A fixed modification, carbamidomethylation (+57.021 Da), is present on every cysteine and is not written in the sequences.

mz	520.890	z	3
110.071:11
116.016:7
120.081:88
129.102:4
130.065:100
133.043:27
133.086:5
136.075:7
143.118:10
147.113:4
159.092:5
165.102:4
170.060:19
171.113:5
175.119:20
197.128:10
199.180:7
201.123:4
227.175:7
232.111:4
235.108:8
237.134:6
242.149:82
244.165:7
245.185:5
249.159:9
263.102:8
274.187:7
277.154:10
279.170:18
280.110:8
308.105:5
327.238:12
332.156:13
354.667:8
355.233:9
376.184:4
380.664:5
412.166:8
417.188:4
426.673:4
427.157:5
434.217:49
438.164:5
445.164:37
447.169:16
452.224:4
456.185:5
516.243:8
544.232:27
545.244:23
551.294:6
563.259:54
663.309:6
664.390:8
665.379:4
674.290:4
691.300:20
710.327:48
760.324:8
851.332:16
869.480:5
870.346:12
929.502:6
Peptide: CFHVFCFECVR
Estimated probability: 99%
Mods: only the fixed ones
Elemental formula: C69H97N19O17S3
Monoisotopic mass: 1559.6472 Da
Backbone bonds with an ion: 9 of 10
From protein: E3 ubiquitin-protein ligase BRE1B (RNF40, O75150)
Measured neutral mass: 1559.648 Da
Residues whose order the peaks leave open: C1-F2
Ions assigned:
imm H 110.071
imm F 120.081
a1 133.043
y1 175.119
int HV 237.134
y2 274.187
a2 280.110
b2 308.105
y3-NH3 417.188
y6-H2O²⁺ 426.673
b3-H2O 427.157
y3 434.217
b3 445.164
b4 544.232
y4-H2O 545.244
y4 563.259
a5 663.309
b5 691.300
y5 710.327
b6 851.332

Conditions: The sample is from Homo sapiens. Sample details: strain: K562; treatment: none (nuclear proteome); extract: nuclear extract, FASP digest; method: label-free, SAX fractionation; fraction: SAX pH 6. Proteolytic enzyme: trypsin. MS2 fragmentation method: HCD.